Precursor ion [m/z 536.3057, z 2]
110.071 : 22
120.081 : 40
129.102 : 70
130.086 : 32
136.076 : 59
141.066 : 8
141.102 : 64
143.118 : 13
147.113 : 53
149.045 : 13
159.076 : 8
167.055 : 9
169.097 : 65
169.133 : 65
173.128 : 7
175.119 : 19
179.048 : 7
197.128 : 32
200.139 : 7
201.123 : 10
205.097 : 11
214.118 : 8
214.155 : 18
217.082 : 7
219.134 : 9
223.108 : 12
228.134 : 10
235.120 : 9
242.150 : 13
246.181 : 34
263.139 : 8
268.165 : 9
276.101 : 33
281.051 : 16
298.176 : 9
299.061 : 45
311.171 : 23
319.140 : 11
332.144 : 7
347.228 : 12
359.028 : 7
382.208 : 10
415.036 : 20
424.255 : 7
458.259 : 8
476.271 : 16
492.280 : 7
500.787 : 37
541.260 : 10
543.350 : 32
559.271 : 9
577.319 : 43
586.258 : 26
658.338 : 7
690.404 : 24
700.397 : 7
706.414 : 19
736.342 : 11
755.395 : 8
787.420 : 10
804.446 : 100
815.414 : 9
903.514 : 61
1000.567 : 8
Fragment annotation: [(147.11, "y1"), (246.18, "y2"), (476.27, "y4"), (577.32, "y5"), (690.40, "y6"), (804.45, "y7"), (903.51, "y8"), (1000.57, "y9"), (500.79, "y9++"), (169.10, "b2"), (268.17, "b3"), (382.21, "b4"), (129.10, "y1-H2O"), (130.09, "y1-NH3"), (458.26, "y4-H2O"), (787.42, "y7-NH3"), (141.10, "a2"), (169.13, "internal-PV-CO"), (197.13, "internal-PV"), (200.14, "internal-NI-CO"), (214.12, "internal-VN"), (228.13, "internal-NI"), (311.17, "internal-PVN"), (332.14, "internal-TTE"), (424.26, "internal-PVNI")]
Shortlist:
* APVNITTEVK	98%
Modifications: none
Molecular formula: C47H82N12O16
Intensity explained: 57%
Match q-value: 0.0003
From protein: Elongation factor 1-alpha 2 (EEF1A2, Q32PH8)
Location: 281-290
Taxon: Bos taurus
Peptide ends: one end was not made by the enzyme
Stretches of unproven order: T7-E8

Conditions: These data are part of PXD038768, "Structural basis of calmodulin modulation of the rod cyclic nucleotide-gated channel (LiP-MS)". Sampled organism(s): Bos taurus. Recorded for this sample: material: rod outer segment membranes. Digestion: trypsin. Instrument: Orbitrap Exploris 480 (fragmentation by HCD).